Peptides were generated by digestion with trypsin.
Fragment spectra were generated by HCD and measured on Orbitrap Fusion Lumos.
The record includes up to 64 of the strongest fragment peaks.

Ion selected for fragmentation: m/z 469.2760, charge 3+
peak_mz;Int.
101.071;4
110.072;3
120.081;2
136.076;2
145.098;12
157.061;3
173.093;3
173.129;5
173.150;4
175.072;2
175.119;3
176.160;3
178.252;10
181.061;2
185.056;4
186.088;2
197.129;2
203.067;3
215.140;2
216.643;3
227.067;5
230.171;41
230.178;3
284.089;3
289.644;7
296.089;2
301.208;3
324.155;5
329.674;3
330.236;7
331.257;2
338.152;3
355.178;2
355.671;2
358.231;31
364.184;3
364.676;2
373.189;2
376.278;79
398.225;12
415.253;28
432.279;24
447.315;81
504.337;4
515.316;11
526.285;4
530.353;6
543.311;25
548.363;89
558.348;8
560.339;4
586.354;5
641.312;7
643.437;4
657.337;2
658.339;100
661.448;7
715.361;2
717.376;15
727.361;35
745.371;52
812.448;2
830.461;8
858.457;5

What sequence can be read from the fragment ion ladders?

Precursor m/z 469.2760, charge 3+, neutral mass 1404.806 Da.

From a start of water plus a proton (19.018), the y ions read from the C-terminal end:
y1 376.278: +357.260 = K(+229.16)
y2 447.315: +71.037 = A
y3 548.363: +101.048 = T
y4 661.448: +113.085 = L/I
From: last y ion; to: whole peptide (MH+); difference: 744.37 = a gap that this step does not resolve

b series, N-terminal residue first, counted from a proton (1.007):
b1 358.231: +357.224 = Q with the terminal +229.16
b2 415.253: +57.022 = G
b3 543.311: +128.058 = Q
b4 658.339: +115.028 = D
b5 745.371: +87.032 = S
b6 858.457: +113.086 = L/I
Subtracting water and the last b ion from MH+: 529.35 = a gap that this step does not resolve

Peptide: (+229.16)-QGQDSLTAK(+229.16) | calculated mass: 1404.798 Da. The steps do not tell L from I, so the letters chosen there are not shown by the ladders.

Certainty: secure
Fragment matches:
101.071,imm Q
145.098,int TA-CO
173.093,int TA
175.072,int DS-CO
185.056,int DS-H2O
186.088,int GQ
197.129,int LT-H2O
203.067,int DS
215.140,int LT
230.171,cleaved tag
330.236,a1
358.231,b1
376.278,y1
398.225,b2-NH3
415.253,b2
447.315,y2
515.316,a3
526.285,b3-NH3
530.353,y3-H2O
543.311,b3
548.363,y3
641.312,b4-NH3
643.437,y4-H2O
658.339,b4
661.448,y4
717.376,a5
727.361,b5-H2O
745.371,b5
830.461,a6
858.457,b6